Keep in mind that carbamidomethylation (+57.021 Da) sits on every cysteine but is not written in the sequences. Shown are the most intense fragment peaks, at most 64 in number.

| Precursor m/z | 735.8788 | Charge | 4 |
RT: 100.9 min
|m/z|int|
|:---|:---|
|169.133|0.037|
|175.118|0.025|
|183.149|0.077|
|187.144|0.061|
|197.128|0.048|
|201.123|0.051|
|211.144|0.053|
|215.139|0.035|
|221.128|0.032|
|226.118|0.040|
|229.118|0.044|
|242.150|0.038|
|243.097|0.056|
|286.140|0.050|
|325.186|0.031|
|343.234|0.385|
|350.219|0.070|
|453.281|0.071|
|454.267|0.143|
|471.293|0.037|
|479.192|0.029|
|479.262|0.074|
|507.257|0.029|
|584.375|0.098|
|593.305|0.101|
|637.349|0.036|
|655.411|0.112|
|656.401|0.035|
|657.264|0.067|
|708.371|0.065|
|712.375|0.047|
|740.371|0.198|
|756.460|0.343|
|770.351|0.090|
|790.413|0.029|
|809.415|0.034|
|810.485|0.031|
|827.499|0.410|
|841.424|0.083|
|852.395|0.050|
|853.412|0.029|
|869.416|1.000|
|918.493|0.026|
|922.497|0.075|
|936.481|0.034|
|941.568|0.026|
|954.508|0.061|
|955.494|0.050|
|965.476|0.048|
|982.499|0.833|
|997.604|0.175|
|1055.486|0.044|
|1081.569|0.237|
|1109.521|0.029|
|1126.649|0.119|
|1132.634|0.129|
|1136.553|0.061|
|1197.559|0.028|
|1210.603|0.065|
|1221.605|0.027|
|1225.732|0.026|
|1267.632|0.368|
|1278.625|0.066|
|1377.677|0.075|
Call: TFTQLDPAYNLVTVVGLGDNNAGYNKR - 0.90
Modified residues: none
Matched intensity: 5%
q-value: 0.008
From protein: Cytosol aminopeptidase (g.25466, A0A1B6F785)
Order not shown by the fragments: T1-V14, L17-D19, G23-K26
Peak labels: 1377.68 y13, 1278.63 y12, 708.37 y6, 637.35 y5, 936.48 y8, 221.13 a2, 1221.61 y11, 175.12 y1
Likely co-fragmented peptide: VLHENFEIVEGIATAIQPVK, 3+, precursor 736.41. Ions: 343.23 y3, 350.22 b3, 471.29 y4, 479.26 b4, 593.31 b5, 827.50 y8, 869.42 b7, 982.50 b8, 997.60 y10, 1081.57 b9, 1126.65 y11, 1267.63 b11

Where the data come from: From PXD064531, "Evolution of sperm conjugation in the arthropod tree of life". The sample: organism: Cuerna striata; material: spermatostyles (pooled from several males); extract: SDS-PAGE gel slice, in-gel tryptic digest; fraction: gel slice 2. The digestion used trypsin. Instrument for these spectra: Orbitrap Fusion Lumos.